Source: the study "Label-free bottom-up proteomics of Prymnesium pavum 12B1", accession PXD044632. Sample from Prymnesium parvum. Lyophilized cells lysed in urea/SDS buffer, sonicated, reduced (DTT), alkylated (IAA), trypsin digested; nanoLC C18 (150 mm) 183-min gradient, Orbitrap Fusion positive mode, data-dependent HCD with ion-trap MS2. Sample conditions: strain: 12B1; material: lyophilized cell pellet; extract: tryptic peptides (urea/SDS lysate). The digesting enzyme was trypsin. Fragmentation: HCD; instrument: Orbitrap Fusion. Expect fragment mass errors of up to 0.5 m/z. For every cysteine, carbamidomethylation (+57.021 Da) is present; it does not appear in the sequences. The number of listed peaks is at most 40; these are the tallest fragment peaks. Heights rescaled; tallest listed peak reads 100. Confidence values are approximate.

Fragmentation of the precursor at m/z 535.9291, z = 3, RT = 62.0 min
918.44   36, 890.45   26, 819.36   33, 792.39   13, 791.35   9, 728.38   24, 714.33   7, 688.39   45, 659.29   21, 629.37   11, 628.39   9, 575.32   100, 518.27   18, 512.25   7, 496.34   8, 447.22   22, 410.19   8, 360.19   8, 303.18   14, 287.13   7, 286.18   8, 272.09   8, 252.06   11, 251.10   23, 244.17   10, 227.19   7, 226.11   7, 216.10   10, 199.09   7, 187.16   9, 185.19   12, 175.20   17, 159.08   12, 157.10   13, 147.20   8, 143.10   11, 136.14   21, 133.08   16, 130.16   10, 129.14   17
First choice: ERPEFCVLGASANR
Match probability: 99%
Molecular formula: C67H108N22O22S; Monoisotopic mass: 1604.7729 Da; Mass error: -4.6 ppm; Protein match: Uncharacterized protein (AB1Y20_016408, A0AB34IF34); Order taken from the database: E1-R2, P3-E4, F5-C6, A12-N13
Peak identities: 175.20 -> y1, 360.19 -> y3, 447.22 -> y4, 518.27 -> y5, 575.32 -> y6, 688.39 -> y7, 286.18 -> b2, 512.25 -> b4, 819.36 -> b6, 410.19 -> b6++, 918.44 -> b7, 157.10 -> y1-H2O, 272.09 -> y2-NH3, 791.35 -> a6, 659.29 -> b5 or b12++